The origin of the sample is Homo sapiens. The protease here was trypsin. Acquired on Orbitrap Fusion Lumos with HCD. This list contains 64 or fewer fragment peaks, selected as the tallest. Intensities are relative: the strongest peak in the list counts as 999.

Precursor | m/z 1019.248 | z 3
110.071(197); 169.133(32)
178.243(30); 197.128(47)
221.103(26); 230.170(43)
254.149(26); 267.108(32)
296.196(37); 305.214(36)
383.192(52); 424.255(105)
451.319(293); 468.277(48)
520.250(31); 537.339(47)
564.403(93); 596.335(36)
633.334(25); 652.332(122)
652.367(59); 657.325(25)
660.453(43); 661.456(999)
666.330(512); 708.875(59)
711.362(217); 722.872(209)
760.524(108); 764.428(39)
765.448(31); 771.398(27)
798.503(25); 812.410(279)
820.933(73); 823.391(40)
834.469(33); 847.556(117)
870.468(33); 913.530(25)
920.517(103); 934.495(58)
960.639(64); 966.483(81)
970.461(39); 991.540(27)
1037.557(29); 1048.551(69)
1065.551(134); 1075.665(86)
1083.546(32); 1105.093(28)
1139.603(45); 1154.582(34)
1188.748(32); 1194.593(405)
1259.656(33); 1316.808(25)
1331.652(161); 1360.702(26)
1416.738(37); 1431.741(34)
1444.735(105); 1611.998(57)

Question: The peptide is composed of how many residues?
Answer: Length: 22 residues.

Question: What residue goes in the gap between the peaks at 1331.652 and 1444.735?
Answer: Peak-to-peak difference 113.083; matches leucine or isoleucine (L/I), residue mass 113.084.

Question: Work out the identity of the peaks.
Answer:
  451.319 y1+ +K[+304.2071]
  564.403 y2+ +L
  661.456 y3+ +P
  760.524 y4+ +V
  847.556 y5+ +S
  960.639 y6+ +L
  1075.665 y7+ +D
  1188.748 y8+ +I
  1316.808 y9+ +Q
  1611.998 y12+ +PVV
  468.277 b1+ +[+304.2071]-Y
  596.335 b2+ +Q
  711.362 b3+ +D
  812.410 b4+ +T
  966.483 b6+ +PG
  1065.551 b7+ +V
  1194.593 b8+ +E
  1331.652 b9+ +H
  666.330 b9++
  1444.735 b10+ +I
  722.872 b10++
  771.398 b11++ +P
  820.933 b12++ +V
  870.468 b13++ +V
  934.495 b14++ +Q
  1048.551 b16++ +ID
  1105.093 b17++ +L
  657.325 b9-H2O++
  1139.603 b18-H2O++
  1037.557 a7+
  1416.738 a10+
  169.133 internal PV-CO
  197.128 internal PV
  254.149 internal PGV
  267.108 internal EH
  296.196 internal PVV
  383.192 internal PGVE
  424.255 internal PVVQ
  520.250 internal PGVEH
  537.339 internal PVVQI
  633.334 internal PGVEHI
  652.367 internal PVVQID
  110.071 imm. H
  305.214 cleaved tag

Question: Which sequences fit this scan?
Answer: [+304.2071]-YQDTPGVEHIPVVQIDLSVPLK[+304.2071]
Match confidence: 0.99
Competing matches: none